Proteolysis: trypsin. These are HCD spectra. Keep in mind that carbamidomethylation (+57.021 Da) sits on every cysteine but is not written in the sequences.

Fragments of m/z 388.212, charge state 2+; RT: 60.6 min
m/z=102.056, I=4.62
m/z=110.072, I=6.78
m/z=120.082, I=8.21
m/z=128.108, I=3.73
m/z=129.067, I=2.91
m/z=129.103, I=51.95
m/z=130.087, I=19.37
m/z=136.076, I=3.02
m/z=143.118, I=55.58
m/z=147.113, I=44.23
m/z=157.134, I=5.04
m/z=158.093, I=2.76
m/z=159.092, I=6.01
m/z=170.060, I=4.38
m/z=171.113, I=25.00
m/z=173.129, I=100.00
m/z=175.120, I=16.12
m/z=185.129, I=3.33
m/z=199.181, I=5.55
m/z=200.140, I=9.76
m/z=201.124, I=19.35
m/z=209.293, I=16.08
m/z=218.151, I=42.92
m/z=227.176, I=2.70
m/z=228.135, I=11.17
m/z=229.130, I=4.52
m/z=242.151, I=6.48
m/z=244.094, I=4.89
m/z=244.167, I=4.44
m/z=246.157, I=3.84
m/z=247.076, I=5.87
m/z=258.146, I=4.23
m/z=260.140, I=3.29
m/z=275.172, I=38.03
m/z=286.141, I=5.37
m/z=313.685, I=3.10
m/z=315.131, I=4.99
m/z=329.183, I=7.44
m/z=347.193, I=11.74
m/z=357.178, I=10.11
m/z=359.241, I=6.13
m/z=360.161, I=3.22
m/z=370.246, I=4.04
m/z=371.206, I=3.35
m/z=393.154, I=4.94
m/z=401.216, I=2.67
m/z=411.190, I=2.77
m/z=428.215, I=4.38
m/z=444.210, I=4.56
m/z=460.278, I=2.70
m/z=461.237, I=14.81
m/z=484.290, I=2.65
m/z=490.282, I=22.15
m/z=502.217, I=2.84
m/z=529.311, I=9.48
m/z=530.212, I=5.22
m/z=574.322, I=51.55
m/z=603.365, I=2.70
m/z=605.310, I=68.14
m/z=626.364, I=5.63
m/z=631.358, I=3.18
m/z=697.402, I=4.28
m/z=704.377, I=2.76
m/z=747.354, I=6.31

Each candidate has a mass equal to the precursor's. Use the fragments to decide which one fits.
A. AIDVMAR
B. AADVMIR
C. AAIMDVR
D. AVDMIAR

D
Matched b and y ions by option: 4 for A, 3 for B, 2 for C and 8 for D.

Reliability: almost certain, 99%
Identified fragments:
m/z 143.118: a2+
m/z 158.093: y1-NH3+
m/z 171.113: b2+
m/z 175.120: y1+
m/z 229.130: y2-NH3+
m/z 246.157: y2+
m/z 258.146: a3+
m/z 286.141: b3+
m/z 359.241: y3+
m/z 360.161: int. DMI
m/z 490.282: y4+
m/z 605.310: y5+
m/z 704.377: y6+